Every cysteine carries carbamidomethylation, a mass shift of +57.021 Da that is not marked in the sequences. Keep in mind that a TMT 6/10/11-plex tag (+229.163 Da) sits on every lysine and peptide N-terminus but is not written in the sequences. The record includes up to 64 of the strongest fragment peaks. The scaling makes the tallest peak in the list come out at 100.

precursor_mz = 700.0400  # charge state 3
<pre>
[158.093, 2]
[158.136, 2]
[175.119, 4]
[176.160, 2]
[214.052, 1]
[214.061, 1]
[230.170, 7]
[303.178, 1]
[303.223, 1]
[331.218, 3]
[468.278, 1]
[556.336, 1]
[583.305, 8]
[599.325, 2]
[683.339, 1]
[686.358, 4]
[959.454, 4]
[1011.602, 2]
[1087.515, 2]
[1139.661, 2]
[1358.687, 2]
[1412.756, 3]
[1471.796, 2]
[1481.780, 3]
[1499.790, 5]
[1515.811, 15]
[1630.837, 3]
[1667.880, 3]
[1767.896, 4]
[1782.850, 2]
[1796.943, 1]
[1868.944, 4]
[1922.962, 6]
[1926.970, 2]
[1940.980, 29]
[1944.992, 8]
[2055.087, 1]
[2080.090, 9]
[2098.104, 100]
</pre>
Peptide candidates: {"THDAKQGSESPAQAGR": "very high"}
Modifications: only the fixed ones
Bonds covered: 10 of 15
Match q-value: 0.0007
Measured neutral mass: 2097.098 Da
Ions assigned: 175.119 = y1+; 303.178 = y3+; 599.325 = y6+; 686.358 = y7+; 959.454 = y10+; 1087.515 = y11+; 1515.811 = y13+; 1630.837 = y14+; 1767.896 = y15+; 331.218 = b1+; 468.278 = b2+; 583.305 = b3+; 1011.602 = b5+; 1139.661 = b6+; 1412.756 = b9+; 1499.790 = b10+; 1667.880 = b12+; 158.093 = y1-NH3+; 1481.780 = b10-H2O+; 303.223 = a1+; 1471.796 = a10+; 2098.104 = prec+; 230.170 = intact tag

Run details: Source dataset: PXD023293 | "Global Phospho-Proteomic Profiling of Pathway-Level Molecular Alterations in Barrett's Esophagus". The origin of the sample is Homo sapiens. The sample: material: esophageal biopsy; multiplexed: Barrett's esophagus, paired adjacent normal and non-Barrett's control biopsies. enzyme=trypsin. MS instrument: Q Exactive HF-X. These are deconvoluted peaks, so an ion of higher charge, the precursor included, can appear at its 1+ m/z.